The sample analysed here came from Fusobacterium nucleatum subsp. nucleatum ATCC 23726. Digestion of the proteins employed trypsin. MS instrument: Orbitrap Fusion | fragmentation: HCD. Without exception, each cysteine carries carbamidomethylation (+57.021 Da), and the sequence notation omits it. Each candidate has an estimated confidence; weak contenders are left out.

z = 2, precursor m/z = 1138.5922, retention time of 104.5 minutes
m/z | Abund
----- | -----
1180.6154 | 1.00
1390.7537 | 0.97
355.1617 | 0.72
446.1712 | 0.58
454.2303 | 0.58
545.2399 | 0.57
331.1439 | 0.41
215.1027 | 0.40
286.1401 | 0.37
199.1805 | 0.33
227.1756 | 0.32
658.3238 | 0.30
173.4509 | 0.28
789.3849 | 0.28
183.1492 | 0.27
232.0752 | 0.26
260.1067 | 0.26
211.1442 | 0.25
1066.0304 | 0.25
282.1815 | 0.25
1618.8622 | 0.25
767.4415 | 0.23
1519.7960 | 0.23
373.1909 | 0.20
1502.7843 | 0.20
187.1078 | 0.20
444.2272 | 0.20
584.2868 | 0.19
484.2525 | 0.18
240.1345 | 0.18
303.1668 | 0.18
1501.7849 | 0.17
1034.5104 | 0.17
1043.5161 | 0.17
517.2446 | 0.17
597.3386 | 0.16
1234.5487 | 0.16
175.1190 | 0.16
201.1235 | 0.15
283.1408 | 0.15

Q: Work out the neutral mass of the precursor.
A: The neutral mass is 2275.170 Da, from (m/z − 1.00728) × 2.

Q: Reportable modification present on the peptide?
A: None.

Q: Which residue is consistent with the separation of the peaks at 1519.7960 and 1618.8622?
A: Spacing 99.0662 -> valine (V), residue mass 99.0684.

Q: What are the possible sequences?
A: DVACVIVEPIPANMGLIEAHK, near certain

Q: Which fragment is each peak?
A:
183.1492: internal PI-CO
187.1078: a2
199.1805: internal LI-CO
211.1442: internal PI
215.1027: b2
227.1756: internal LI
232.0752: internal AC
260.1067: internal CV
282.1815: internal IPA
283.1408: internal PAN
286.1401: b3
331.1439: internal VAC
373.1909: internal CVI
444.2272: internal ACVI
446.1712: b4
484.2525: y4
517.2446: a5
545.2399: b5
584.2868: internal PANMGL
597.3386: y5
658.3238: b6
767.4415: y7
1180.6154: y11
1390.7537: y13
1501.7849: y14-H2O
1502.7843: y14-H2O iso1
1519.7960: y14
1618.8622: y15

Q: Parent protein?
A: Glutamate-1-semialdehyde 2,1-aminomutase (hemL, D5RFT1), residues 198 to 218.

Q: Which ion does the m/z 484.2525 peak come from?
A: The ion y4 gives the peak at m/z 484.2525; it corresponds to the last 4 residues (EAHK), charge 1+.

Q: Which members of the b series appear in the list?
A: b2, b3, b4, b5 and b6.

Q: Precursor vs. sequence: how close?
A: The mass error is -0.3 ppm, as the calculated m/z is 1138.5925.